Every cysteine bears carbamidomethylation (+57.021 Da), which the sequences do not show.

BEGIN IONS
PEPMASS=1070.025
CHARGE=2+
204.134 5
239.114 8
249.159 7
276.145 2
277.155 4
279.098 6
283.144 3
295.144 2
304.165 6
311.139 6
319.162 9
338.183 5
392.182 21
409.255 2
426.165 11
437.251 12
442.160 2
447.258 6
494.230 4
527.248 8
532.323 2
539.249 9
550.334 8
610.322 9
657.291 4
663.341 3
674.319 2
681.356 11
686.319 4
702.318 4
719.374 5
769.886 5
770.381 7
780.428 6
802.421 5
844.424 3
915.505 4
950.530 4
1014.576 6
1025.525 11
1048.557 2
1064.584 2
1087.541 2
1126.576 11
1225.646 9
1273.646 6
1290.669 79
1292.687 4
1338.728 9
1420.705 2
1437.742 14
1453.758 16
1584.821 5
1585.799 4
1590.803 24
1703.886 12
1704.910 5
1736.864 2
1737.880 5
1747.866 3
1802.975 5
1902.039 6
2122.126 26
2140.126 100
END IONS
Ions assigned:
y2+: 204.134
y3+: 319.162
y4+: 447.258
y5+: 610.322
y6+: 681.356
y7+: 780.428
y9+: 950.530
y10+: 1064.584
y12+: 1290.669
y13+: 1437.742
y13++: 719.374
y14+: 1584.821
y15+: 1747.866
b2+: 277.155
b3+: 392.182
b5+: 702.318
y6-H2O+: 663.341
y12-NH3+: 1273.646
y13-NH3+: 1420.705
a2+: 249.159
a5+: 674.319
int. DYF: 426.165
int. YDY: 442.160
Candidates, best first:
1) LYDYFFPENGLVAYKDGK (confidence 0.99)
Modifications: none | Intensity explained: 37% | From protein: Phosphomannomutase (NEMVEDRAFT_v1g159761, A7RKH5) | Species: Nematostella vectensis | Precursor neutral mass: 2138.035 Da | Residues the ladder does not order: L1-Y2, P7-E8, G10-L11, G17-K18

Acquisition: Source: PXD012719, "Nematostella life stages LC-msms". The sample derives from Nematostella vectensis. The protease used was trypsin. The experiment used Q Exactive as its mass spectrometer. Multiply charged fragments may be listed at their singly charged m/z, since the data were charge-deconvoluted.